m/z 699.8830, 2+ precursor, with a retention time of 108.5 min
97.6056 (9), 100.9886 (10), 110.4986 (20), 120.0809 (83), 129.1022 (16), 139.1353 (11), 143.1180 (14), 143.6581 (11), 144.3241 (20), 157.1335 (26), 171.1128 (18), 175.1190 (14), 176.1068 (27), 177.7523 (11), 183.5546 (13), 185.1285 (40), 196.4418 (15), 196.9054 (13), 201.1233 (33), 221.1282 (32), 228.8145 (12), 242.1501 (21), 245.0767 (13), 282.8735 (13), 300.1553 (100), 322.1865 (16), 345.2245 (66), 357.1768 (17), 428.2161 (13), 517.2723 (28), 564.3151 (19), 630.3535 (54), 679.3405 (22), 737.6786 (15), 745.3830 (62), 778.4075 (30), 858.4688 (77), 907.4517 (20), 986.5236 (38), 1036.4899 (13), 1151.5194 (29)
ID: IADLQLDLGDGLR
Certainty: 99%
Modified residues: none; Molecular formula: C60H103N17O21; Bonds covered: 9 of 12; Protein match: Filamin B (FLNB, A0A671XTP3); Taxon: Sparus aurata; Measured neutral mass: 1397.751 Da
Peak identities: [(175.1190, "y1"), (345.2245, "y3"), (517.2723, "y5"), (630.3535, "y6"), (745.3830, "y7"), (858.4688, "y8"), (986.5236, "y9"), (185.1285, "b2"), (300.1553, "b3"), (157.1335, "a2"), (143.1180, "int(LG-CO)"), (171.1128, "int(LG)"), (242.1501, "int(LQ)"), (357.1768, "int(DLQ)"), (428.2161, "int(ADLQ)")]
Probable co-eluting peptide: FTDEEVDELFR [z=2] - y2 322.1865, y4 564.3151, y5 679.3405, y6 778.4075, y7 907.4517, y8 1036.4899, y9 1151.5194

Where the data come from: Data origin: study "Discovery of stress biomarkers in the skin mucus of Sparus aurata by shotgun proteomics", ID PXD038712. The sample comes from Sparus aurata. Sample details: material: skin mucus; treatment: hypoxia. The protease used was trypsin. These spectra were measured on Q Exactive.